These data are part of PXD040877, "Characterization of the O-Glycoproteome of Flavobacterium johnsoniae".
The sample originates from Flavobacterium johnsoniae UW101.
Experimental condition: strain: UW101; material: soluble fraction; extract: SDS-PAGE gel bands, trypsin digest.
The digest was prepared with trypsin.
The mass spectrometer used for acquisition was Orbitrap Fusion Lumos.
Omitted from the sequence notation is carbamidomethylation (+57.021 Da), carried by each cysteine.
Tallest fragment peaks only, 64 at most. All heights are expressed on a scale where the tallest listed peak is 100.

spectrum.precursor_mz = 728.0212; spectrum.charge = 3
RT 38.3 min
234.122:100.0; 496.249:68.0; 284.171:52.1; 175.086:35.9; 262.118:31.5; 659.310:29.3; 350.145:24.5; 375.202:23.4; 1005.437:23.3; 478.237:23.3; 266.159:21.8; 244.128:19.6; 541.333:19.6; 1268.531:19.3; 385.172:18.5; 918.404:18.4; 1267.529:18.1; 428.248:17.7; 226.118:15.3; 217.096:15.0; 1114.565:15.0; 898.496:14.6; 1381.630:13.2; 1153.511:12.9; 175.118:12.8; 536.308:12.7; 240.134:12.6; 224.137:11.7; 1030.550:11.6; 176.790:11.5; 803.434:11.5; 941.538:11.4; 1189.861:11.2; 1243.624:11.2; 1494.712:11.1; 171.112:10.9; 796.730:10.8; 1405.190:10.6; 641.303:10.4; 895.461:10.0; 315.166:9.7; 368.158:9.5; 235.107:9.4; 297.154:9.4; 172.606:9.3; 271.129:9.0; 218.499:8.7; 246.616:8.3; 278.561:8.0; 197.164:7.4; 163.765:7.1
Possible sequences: {"NFLADKLIDFSGW(ox)YPDHK": 0.75}
Precursor neutral mass: 2181.042 Da
Peak identities:
284.171 → y(2)
496.249 → y(4)
659.310 → y(5)
918.404 → y(7)
1005.437 → y(8)
1267.529 → y(10)
262.118 → b(2)
375.202 → b(3)
1030.550 → b(9)
266.159 → y(2)-H2O
478.237 → y(4)-H2O
641.303 → y(5)-H2O
898.496 → b(8)-NH3
234.122 → a(2)
217.096 → internal FS-H2O
235.107 → internal FS
244.128 → internal DK
315.166 → internal ADK
350.145 → internal PDH
428.248 → internal LADK
1268.531 → y(10) iso1